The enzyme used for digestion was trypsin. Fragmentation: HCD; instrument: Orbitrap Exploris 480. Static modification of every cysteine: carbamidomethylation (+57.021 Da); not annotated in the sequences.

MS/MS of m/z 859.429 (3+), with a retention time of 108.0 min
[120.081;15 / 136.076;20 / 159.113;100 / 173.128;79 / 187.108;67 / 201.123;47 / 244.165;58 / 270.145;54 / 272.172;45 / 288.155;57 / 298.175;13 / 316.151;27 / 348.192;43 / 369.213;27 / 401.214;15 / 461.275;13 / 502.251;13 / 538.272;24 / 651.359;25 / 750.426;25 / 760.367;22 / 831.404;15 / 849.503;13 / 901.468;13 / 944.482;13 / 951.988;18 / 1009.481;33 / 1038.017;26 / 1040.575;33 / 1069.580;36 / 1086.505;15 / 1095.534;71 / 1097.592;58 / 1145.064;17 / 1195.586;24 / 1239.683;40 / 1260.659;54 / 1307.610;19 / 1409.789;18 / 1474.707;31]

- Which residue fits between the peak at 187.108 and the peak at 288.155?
  With a residue mass of 101.048, threonine (T) matches the gap of 101.047.

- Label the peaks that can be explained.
  136.076 -> Y immonium, 159.113 -> a2, 173.128 -> VT-CO internal, 187.108 -> b2, 201.123 -> VT internal, 270.145 -> b3-H2O, 272.172 -> y2, 288.155 -> b3, 316.151 -> TVD internal, 369.213 -> b4-H2O, 401.214 -> y3, 502.251 -> b5, 538.272 -> y4, 651.359 -> y5, 750.426 -> y6, 849.503 -> y7, 901.468 -> y16 2+, 951.988 -> y17 2+, 1038.017 -> y19 2+, 1069.580 -> y9, 1095.534 -> y20 2+, 1145.064 -> y21 2+, 1195.586 -> y22 2+, 1239.683 -> y11, 1409.789 -> y13

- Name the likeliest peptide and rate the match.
  SVTVDGDTYNDGIGLGYVVLHEPR
Probability correct: 99%

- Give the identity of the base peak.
  m/z 159.113 is labelled a2, which refers to the first 2 residues (SV), charge 1+, minus CO.